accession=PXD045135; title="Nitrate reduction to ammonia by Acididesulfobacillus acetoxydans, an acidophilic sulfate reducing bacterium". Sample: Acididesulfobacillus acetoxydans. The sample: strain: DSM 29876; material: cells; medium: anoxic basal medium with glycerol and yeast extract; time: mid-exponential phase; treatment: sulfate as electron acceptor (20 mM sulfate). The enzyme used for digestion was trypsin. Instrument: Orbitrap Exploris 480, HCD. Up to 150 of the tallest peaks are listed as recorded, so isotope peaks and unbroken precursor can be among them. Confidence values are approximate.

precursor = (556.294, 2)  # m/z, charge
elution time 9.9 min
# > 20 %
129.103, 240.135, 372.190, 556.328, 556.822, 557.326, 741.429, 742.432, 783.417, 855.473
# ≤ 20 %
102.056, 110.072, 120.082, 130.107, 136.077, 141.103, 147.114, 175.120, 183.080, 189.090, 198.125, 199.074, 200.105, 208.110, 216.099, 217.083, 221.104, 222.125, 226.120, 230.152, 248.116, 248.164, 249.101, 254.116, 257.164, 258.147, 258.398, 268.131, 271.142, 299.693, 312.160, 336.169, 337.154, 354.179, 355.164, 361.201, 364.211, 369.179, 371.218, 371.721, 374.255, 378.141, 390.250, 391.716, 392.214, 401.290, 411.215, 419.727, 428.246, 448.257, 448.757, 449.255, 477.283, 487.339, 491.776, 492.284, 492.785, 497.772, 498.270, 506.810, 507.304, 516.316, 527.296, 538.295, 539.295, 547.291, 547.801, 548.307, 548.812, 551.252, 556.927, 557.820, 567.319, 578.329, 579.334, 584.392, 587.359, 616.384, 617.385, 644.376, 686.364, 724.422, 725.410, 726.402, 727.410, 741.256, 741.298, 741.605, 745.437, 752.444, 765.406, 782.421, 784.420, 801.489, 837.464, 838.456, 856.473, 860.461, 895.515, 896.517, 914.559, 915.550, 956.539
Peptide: ESLGFTSSKR
Match confidence: 99%
Modified residues: none | Molecular formula: C47H78N14O17 | Matched intensity: 14% | Bond coverage: 8 of 9 | Protein match: DNA topoisomerase 3 (topB, A0A8S0VX17) | Protein positions: 642-651 | Organism: Acididesulfobacillus acetoxydans
Interpreted peaks: a1 (102.056), immonium F (120.082), y1 (175.120), a2 (189.090), b2-H2O (199.074), b2 (217.083), b3-H2O (312.160), b4-H2O (369.179), y3 (390.250), y7++ (391.716), y8++ (448.257), y8++ 13C (448.757), y8++ 13C2 (449.255), y4 (477.283), y9++ (491.776), prec-H2O++ (547.291), y5 (578.329), y5 13C (579.334), y6 (725.410), y7-NH3 (765.406), y7 (782.421), y8 (895.515), y8 13C (896.517)